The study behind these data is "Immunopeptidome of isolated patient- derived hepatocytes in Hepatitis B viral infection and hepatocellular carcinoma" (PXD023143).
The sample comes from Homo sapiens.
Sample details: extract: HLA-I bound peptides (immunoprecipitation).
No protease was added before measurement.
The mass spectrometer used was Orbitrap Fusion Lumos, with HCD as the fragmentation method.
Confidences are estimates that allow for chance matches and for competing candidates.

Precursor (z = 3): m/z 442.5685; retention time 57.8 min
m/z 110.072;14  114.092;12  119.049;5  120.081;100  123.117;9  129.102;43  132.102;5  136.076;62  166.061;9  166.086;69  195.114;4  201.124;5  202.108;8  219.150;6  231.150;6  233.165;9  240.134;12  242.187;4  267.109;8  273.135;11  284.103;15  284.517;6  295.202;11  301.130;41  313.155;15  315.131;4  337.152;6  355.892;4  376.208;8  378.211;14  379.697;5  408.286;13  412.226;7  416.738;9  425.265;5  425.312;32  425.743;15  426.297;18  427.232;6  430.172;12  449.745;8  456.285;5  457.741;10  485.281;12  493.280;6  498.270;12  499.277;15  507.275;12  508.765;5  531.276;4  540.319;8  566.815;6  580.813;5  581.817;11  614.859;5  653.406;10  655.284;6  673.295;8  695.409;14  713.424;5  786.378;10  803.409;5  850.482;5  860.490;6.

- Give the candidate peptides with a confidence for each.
  1) YHEKDIKVFF (99%)

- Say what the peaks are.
  110.07 -> Imm-H | 120.08 -> Imm-F | 136.08 -> Imm-Y | 166.09 -> y1 | 242.19 -> IK internal | 267.11 -> HE internal | 273.14 -> a2 | 301.13 -> b2 | 313.16 -> y2 | 337.15 -> b5++ | 376.21 -> y6-NH3++ | 412.23 -> y3 | 430.17 -> b3 | 456.29 -> DIKV internal | 457.74 -> b7++ | 498.27 -> b8-H2O++ | 507.28 -> b8++ | 540.32 -> y4 | 580.81 -> b9++ | 581.82 -> y9++ | 653.41 -> y5 | 655.28 -> b5-H2O | 673.30 -> b5 | 786.38 -> b6

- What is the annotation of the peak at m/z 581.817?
  m/z: 581.817 | Ion: y9++ | Description: the last 9 residues (HEKDIKVFF), charge 2+

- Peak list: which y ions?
  y1, y2, y3, y4, y5 and y9.